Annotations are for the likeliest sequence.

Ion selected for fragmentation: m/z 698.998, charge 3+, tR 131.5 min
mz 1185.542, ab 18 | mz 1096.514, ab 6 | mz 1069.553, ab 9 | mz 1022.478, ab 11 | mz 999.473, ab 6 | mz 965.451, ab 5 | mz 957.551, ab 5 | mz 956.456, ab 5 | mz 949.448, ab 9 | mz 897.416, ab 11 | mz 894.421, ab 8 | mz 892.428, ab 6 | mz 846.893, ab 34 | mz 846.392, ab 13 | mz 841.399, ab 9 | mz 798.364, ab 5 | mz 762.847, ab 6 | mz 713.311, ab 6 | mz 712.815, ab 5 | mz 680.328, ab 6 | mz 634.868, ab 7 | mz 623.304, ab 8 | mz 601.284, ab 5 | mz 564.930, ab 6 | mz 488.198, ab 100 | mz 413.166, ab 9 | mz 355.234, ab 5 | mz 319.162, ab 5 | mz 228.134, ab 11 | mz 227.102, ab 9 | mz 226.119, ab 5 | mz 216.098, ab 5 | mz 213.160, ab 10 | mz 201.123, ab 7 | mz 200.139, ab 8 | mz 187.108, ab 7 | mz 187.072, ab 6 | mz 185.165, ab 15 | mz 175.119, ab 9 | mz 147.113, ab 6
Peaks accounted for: 147.11 = y1, 892.43 = y8, 949.45 = y9, 1096.51 = y10, 841.40 = b8, 999.47 = b10, 1185.54 = b12-H2O
Proposed peptide: PSTQANLESAFGGESMANRK [85%]
Calculated mass: 2093.9800 Da | Intensity explained: 14% | Cleavages seen: 5 of 19 | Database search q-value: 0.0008 | Residues the ladder does not order: P1-E8, S9-A10, G13-R19

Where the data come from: Experimental condition: organism: Synechococcus; treatment: cyanophage infection. The protease here was trypsin. The instrument was Q Exactive, and the fragmentation method was HCD.